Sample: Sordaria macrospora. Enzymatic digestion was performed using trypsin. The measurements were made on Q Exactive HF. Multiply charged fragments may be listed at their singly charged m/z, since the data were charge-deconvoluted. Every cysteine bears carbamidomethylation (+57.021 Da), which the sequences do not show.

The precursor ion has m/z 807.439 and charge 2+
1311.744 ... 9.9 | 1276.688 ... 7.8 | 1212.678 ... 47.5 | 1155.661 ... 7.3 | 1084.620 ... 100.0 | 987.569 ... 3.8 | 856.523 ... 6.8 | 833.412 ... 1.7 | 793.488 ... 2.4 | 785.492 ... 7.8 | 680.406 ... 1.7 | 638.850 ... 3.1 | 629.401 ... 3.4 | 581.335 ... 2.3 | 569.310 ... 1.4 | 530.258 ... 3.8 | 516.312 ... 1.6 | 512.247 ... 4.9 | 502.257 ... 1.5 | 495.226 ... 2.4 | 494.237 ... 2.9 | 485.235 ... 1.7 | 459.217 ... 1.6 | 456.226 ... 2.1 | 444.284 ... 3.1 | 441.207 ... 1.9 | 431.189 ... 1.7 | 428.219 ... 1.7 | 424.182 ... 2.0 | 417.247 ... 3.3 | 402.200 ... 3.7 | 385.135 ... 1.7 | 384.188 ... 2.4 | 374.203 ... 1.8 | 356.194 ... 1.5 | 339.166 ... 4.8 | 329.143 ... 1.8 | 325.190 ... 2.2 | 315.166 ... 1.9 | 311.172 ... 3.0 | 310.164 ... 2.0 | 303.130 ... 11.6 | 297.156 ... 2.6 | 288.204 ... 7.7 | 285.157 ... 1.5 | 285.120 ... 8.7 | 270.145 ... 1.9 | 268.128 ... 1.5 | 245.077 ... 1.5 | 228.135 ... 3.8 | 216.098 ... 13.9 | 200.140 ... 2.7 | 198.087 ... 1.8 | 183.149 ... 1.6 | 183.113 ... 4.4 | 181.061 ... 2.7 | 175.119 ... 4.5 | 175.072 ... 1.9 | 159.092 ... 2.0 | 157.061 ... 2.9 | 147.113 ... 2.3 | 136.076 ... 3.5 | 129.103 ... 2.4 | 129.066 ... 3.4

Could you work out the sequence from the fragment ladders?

With a charge of 2+, the precursor at m/z 807.439 amounts to 1612.863 Da as a neutral molecule.

y-ion ladder, read starting at the C-terminus, from H2O plus a proton (19.018):
y1 175.119: +156.101 = R
y2 288.204: +113.085 = L/I
y3 417.247: +129.043 = E
y4 516.312: +99.065 = V
y5 629.401: +113.089 = L/I
y? 785.492: +156.091 = a gap that fits R, or G + V (order open)
y? 856.523: +71.031 = A
y? 987.569: +131.046 = M
y? 1084.620: +97.051 = P
y? 1155.661: +71.041 = A
y? 1212.678: +57.017 = G
y? 1311.744: +99.066 = V
Between the last y ion and the whole peptide (MH+): 302.13 = residues not identified by this step

b series, read from the N-terminus, starting from a proton (1.007):
b2 175.072: +174.065 = a mass that would fit S + S
b3 303.130: +128.058 = Q
b4 402.200: +99.070 = V
b5 459.217: +57.017 = G
b6 530.258: +71.041 = A

So far the sequence reads {174.065}QVGAPMA{156.091}LVELR, with masses in place of the unread parts. L is written for L/I.

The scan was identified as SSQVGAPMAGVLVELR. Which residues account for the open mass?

- SS: calculated 174.064, observed 174.065
- GV: calculated 156.090, observed 156.091
Calculated mass 1612.861 Da; observed 1612.863 Da.

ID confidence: secure, 99%
Ion assignments:
int(GA) 129.07
b2-H2O 157.06
b2 175.07
y1 175.12
int(SQ-H2O) 198.09
int(QV-CO) 200.14
int(SQ) 216.10
int(QV) 228.14
b3-H2O 285.12
int(QVG) 285.16
y2 288.20
int(SQV-H2O) 297.16
b3 303.13
int(SQV) 315.17
int(VGAP) 325.19
int(QVGA) 356.19
a4 374.20
b4-H2O 384.19
b4 402.20
y3 417.25
b5-H2O 441.21
int(PMAGV) 456.23
b5 459.22
b6-H2O 512.25
y4 516.31
b6 530.26
int(PMAGVL) 569.31
y5 629.40
y7 785.49
y8 856.52
y9 987.57
y10 1084.62
y11 1155.66
y12 1212.68
y13 1311.74